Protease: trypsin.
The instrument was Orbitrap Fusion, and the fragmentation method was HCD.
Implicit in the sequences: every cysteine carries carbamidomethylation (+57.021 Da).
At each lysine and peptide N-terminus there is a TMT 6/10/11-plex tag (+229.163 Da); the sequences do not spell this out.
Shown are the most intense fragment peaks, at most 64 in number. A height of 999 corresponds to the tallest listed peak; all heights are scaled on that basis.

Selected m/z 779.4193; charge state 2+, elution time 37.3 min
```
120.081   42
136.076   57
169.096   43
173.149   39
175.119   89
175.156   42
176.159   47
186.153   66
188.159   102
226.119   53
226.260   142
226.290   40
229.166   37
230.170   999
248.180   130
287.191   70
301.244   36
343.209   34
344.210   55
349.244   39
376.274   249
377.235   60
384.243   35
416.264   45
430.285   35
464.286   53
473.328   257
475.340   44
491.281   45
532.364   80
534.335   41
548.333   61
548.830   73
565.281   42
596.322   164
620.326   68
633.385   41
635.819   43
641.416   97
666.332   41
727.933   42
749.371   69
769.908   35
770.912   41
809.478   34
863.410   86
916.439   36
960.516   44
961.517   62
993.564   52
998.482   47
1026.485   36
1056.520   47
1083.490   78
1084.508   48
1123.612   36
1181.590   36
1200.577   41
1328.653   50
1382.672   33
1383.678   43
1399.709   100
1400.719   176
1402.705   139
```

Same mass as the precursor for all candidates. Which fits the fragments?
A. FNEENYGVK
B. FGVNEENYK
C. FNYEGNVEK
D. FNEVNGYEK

A, that is, FNEENYGVK.

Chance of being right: 0.99
What each peak is: y1 at 376.27, y2 at 475.34, y3 at 532.36, y5 at 809.48, y8 at 1181.59, b1 at 377.24, b2 at 491.28, b3 at 620.33, b4 at 749.37, b5 at 863.41, b6 at 1026.49, b7 at 1083.49, a1 at 349.24, a6 at 998.48, precursor-NH3 2+ at 770.91, immonium F at 120.08, immonium Y at 136.08, tag ion at 230.17